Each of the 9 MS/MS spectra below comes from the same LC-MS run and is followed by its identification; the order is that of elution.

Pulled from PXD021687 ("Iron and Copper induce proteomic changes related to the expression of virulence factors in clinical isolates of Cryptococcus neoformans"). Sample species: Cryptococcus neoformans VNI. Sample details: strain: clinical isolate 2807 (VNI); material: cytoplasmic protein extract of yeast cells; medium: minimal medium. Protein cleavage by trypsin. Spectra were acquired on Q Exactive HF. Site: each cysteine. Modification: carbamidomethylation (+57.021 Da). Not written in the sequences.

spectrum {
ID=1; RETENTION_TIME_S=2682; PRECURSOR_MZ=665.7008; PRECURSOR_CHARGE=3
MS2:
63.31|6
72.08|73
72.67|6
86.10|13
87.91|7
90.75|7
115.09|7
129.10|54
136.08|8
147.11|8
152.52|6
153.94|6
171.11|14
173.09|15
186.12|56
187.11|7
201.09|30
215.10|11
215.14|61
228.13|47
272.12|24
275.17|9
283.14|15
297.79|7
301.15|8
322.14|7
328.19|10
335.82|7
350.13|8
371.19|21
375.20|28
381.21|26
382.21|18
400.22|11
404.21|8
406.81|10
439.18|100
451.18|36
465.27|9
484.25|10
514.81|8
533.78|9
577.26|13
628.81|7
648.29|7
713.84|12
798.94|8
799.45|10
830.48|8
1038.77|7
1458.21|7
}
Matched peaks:
72.08  immonium V
86.10  immonium L/I
129.10  y1-H2O
147.11  y1
187.11  a2
215.10  b2
272.12  b3
275.17  y3
283.14  internal-PGQ
301.15  internal-DGK
371.19  internal-GDVV
382.21  b4-H2O
400.22  b4
404.21  y4
465.27  y9^2+
484.25  b10^2+
514.81  y10^2+
533.78  b11^2+
830.48  y8
Possible sequences:
1. VDGKPGQLGDVVAVQKEGAK: 90%
Calculated mass: 1994.0797 Da
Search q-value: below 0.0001

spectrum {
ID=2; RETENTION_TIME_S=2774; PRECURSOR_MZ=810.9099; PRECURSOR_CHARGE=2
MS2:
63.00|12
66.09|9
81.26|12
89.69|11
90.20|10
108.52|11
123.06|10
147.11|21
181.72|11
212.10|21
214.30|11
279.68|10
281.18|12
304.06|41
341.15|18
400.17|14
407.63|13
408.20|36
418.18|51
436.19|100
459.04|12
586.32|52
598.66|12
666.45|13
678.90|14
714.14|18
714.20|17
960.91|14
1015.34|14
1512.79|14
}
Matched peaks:
147.11  y1
212.10  b2
341.15  internal-PEN
408.20  a4
418.18  b4-H2O
436.19  b4
586.32  y5
Possible sequences:
1. NPSHPAFANVPENVK: 90%
Calculated mass: 1619.8056 Da
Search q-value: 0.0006

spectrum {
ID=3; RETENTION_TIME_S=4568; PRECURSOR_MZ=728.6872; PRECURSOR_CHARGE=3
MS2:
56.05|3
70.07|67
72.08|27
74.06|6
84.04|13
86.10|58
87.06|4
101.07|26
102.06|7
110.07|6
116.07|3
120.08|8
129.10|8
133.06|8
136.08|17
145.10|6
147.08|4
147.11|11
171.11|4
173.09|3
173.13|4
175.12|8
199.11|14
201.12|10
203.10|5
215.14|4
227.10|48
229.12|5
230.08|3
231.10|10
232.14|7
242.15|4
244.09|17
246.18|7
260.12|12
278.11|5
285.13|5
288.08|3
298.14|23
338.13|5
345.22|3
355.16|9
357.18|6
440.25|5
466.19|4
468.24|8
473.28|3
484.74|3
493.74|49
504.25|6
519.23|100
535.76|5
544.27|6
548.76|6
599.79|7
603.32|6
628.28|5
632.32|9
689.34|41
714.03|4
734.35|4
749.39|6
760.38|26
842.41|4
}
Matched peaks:
70.07  immonium P
74.06  a1
84.04  immonium E-H2O
86.10  immonium L/I
101.07  immonium Q
102.06  immonium E
110.07  immonium H
171.11  internal-GL
175.12  y1
199.11  internal-PE-CO
201.12  internal-LD-CO
203.10  a2
215.14  internal-TI
227.10  internal-PE
229.12  internal-LD
231.10  b2
242.15  internal-AGL
244.09  internal-DQ
260.12  y4^2+
298.14  internal-PEA
355.16  internal-QPE
357.18  internal-LDQ
468.24  internal-PEAGL
484.74  y9-H2O^2+
493.74  y9^2+
519.23  y4
535.76  b9^2+
548.76  y10-H2O^2+
599.79  b10^2+
628.28  b5
632.32  y5
689.34  y6
760.38  y7
842.41  b7
Possible sequences:
1. TEM(ox)LHTILDQPEAGLPCSR: 99%
Calculated mass: 2183.0351 Da
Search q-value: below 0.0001

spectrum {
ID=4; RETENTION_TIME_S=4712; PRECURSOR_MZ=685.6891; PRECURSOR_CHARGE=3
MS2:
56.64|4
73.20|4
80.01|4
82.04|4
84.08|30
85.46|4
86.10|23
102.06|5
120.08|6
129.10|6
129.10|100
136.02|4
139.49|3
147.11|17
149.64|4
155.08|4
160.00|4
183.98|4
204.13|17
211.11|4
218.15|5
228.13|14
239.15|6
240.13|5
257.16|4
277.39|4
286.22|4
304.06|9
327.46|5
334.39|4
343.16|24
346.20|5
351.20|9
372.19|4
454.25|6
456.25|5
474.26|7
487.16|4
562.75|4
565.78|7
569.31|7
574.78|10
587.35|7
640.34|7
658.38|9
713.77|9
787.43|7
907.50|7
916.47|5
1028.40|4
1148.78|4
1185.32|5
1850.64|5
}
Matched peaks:
84.08  immonium K-NH3
86.10  immonium L/I
102.06  immonium E
120.08  b2-H2O^2+
129.10  y1-H2O
147.11  y1
204.13  y2
239.15  b2-H2O
240.13  b2-NH3
257.16  b2
351.20  y3
372.19  b3
454.25  y9^2+
456.25  internal-TKEP
565.78  b10-H2O^2+
569.31  y5
574.78  b10^2+
640.34  y6
907.50  y9
Possible sequences:
1. KQDFAEATKEPGLAFAFGK: 90%
Calculated mass: 2054.0473 Da
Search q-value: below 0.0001

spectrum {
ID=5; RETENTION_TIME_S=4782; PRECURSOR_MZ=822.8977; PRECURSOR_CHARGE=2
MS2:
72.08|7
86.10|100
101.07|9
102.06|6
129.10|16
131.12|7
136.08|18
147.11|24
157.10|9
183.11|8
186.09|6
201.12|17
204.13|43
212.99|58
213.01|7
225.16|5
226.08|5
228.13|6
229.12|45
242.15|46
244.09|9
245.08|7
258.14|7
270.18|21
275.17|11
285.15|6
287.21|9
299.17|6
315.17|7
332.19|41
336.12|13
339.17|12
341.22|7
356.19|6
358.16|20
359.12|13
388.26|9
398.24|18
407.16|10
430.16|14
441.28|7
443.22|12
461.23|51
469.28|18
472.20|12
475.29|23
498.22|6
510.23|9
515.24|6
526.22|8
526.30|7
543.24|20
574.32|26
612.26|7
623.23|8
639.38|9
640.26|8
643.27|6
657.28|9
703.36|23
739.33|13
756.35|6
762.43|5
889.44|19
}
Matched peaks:
72.08  immonium V
86.10  immonium L/I
101.07  immonium Q
102.06  immonium E
129.10  y1-H2O
147.11  y1
186.09  internal-NA
201.12  a2
204.13  y2
226.08  internal-EN-H2O
229.12  b2
244.09  internal-EN
245.08  internal-DE
285.15  internal-ANV
315.17  y3-NH3
332.19  y3
358.16  b3
359.12  internal-DEN
430.16  internal-DENA
443.22  y4-H2O
461.23  y4
472.20  b4
515.24  a5
526.22  b5-NH3
543.24  b5
574.32  y5
640.26  b6-NH3
657.28  b6
703.36  y6
739.33  b7-NH3
756.35  b7
889.44  y7
Possible sequences:
1. LDENANVWEIEQGK: 99%
Calculated mass: 1643.7791 Da
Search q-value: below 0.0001

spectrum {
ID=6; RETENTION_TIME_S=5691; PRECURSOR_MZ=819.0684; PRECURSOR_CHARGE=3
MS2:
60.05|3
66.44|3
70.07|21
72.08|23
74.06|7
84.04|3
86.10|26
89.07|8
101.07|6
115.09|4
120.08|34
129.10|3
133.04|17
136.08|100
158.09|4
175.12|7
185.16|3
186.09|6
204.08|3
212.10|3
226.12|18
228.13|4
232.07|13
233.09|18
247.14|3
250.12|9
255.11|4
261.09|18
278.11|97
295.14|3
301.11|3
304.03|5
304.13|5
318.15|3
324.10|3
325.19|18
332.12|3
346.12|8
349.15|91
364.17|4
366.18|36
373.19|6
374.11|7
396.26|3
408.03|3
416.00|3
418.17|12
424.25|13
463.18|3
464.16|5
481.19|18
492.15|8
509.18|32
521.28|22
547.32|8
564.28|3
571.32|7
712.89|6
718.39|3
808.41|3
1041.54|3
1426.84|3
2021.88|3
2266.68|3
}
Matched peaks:
60.05  immonium S
70.07  immonium P
72.08  immonium V
74.06  immonium T
84.04  immonium Q-NH3
86.10  immonium L/I
101.07  immonium Q
120.08  immonium F
133.04  immonium C(cam)
136.08  immonium Y
158.09  y1-NH3
175.12  y1
186.09  internal-NA
204.08  internal-AC-CO
226.12  internal-PQ
228.13  internal-QV
232.07  internal-AC
247.14  internal-VF
250.12  a2
261.09  b2-NH3
278.11  b2
295.14  internal-FF
325.19  internal-PQV
332.12  b3-NH3
346.12  internal-NAC
349.15  b3
424.25  internal-PQVV
481.19  a4
492.15  b4-NH3
509.18  b4
521.28  y9^2+
547.32  y5
571.32  internal-PQVVF
718.39  internal-PQVVFF
1041.54  y9
Possible sequences:
1. YNACPQVVFFSTPPYHGTLTR: 90%
Calculated mass: 2454.1791 Da
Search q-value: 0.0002

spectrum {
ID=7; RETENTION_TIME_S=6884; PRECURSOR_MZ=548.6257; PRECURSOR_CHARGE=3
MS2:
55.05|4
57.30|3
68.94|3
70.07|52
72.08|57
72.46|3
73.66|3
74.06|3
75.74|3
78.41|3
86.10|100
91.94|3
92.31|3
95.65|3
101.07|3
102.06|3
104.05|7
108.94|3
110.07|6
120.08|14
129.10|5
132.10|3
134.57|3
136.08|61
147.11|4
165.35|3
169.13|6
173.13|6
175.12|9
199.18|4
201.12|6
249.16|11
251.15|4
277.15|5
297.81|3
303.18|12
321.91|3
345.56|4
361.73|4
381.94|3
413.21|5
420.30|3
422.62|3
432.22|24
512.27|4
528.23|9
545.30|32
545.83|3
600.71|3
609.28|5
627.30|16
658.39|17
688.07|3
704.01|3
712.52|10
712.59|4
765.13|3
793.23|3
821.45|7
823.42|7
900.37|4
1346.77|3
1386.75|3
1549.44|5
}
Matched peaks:
70.07  immonium P
72.08  immonium V
86.10  immonium L/I
101.07  immonium Q
102.06  immonium E
136.08  immonium Y
169.13  a2
175.12  y1
249.16  internal-YL-CO
277.15  internal-YL
303.18  y2
413.21  internal-PSDL
432.22  y3
512.27  b5
528.23  internal-PSDLD
545.30  y4
609.28  b6-H2O
627.30  b6
658.39  y5
821.45  y6
823.42  b8
Possible sequences:
1. VPSDLDPVYLLEQR: 99%
Calculated mass: 1642.8566 Da
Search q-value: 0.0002

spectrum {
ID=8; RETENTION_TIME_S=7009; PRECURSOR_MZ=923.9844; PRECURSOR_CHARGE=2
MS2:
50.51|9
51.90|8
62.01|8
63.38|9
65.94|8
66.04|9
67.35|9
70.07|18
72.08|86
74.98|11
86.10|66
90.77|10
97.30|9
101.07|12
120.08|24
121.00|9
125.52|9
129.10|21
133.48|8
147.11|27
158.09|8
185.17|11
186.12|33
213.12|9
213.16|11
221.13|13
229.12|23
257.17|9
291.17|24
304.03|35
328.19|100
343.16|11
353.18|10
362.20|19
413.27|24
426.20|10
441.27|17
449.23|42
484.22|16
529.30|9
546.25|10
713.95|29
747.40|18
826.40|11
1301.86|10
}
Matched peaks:
72.08  immonium V
86.10  immonium L/I
129.10  y1-H2O
147.11  y1
185.17  internal-VL-CO
186.12  y2-H2O
213.16  internal-VL
229.12  b2
291.17  y3
328.19  b3
343.16  internal-NDI
362.20  y4
413.27  a4
441.27  b4
449.23  y5
747.40  y8
Possible sequences:
1. LDVLSNDIMVNALSASGK: 90%
Calculated mass: 1845.9506 Da
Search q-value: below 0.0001

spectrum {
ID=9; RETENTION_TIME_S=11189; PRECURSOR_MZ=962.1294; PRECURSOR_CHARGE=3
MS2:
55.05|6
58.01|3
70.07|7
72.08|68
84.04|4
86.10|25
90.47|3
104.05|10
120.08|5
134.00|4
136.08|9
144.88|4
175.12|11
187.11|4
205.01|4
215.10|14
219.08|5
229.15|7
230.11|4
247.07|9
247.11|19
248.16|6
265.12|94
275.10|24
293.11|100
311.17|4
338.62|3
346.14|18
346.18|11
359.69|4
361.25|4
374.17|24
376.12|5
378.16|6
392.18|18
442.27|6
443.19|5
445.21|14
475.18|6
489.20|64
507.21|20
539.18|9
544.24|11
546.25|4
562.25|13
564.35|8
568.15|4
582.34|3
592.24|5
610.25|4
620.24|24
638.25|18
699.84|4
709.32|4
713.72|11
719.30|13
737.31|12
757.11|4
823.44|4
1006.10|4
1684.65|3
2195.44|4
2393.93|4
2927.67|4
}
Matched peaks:
72.08  immonium V
84.04  immonium E-H2O
86.10  immonium L/I
104.05  immonium M
120.08  immonium F
136.08  immonium Y
175.12  y1
187.11  internal-VD-CO
215.10  internal-VD
219.08  internal-DM-CO
230.11  internal-TQ
247.07  internal-DM
265.12  a2
275.10  b2-H2O
293.11  b2
346.14  internal-VDM
374.17  b3-H2O
378.16  internal-YVD
392.18  b3
442.27  internal-VTQL
445.21  internal-VDMV
489.20  b4-H2O
507.21  b4
564.35  y4
610.25  a5
620.24  b5-H2O
638.25  b5
709.32  a6
719.30  b6-H2O
737.31  b6
Possible sequences:
1. EYVDMVVTQLFYTANMYHDLLYR: 90%
Calculated mass: 2883.3612 Da
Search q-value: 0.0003